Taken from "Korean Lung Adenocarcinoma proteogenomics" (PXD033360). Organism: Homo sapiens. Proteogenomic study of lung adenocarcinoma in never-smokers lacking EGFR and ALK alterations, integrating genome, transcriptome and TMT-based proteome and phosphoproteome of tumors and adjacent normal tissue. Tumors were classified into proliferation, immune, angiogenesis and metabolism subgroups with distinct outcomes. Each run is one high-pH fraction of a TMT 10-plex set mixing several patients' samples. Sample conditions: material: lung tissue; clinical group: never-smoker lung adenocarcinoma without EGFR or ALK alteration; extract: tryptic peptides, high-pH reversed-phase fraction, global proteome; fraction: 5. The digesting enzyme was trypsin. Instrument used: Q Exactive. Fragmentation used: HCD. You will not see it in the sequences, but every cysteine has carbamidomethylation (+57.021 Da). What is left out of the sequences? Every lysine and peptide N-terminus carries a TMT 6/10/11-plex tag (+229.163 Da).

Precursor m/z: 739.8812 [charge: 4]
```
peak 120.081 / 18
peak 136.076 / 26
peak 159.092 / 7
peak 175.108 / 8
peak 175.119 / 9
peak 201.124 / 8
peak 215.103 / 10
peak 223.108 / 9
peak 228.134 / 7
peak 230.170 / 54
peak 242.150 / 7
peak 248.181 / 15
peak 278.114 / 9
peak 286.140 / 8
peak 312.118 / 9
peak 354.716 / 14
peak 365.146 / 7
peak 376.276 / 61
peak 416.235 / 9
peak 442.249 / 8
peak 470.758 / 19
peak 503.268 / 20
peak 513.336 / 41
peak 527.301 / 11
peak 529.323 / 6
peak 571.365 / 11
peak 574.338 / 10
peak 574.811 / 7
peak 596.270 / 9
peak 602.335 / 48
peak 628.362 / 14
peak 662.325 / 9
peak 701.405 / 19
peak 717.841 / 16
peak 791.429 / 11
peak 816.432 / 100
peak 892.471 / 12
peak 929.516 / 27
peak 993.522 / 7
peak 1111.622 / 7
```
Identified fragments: imm(Y) = 136.076, int(LS) = 201.124, int(VD) = 215.103, int(VQ) = 228.134, whole tag = 230.170, int(YN) = 278.114, int(SYN) = 365.146, y1 = 376.276, b2 = 416.235, b3 = 503.268, y2 = 513.336, a4 = 574.338, b4 = 602.335, y3 = 628.362, y10 2+ = 662.325, b5 = 701.405, y11-NH3 2+ = 717.841, y4 = 791.429, b6 = 816.432, y5 = 892.471, b7 = 929.516, y6 = 993.522, b9-H2O = 1111.622
Suggested sequence: ADSVVDLLSYNVQGSGETTYDHK, firm, 99%
Formula: C123[13C]8H204N30[15N]2O45 | Error: +3.0 ppm | Matched intensity: 75% | Cleavages seen: 13 of 22 | From protein: Apolipoprotein B-100 (APOB, P04114) | Position in protein: 1393-1415 | Species: Homo sapiens | Order not shown by the fragments: A1-D2, L8-Q13, G14-E17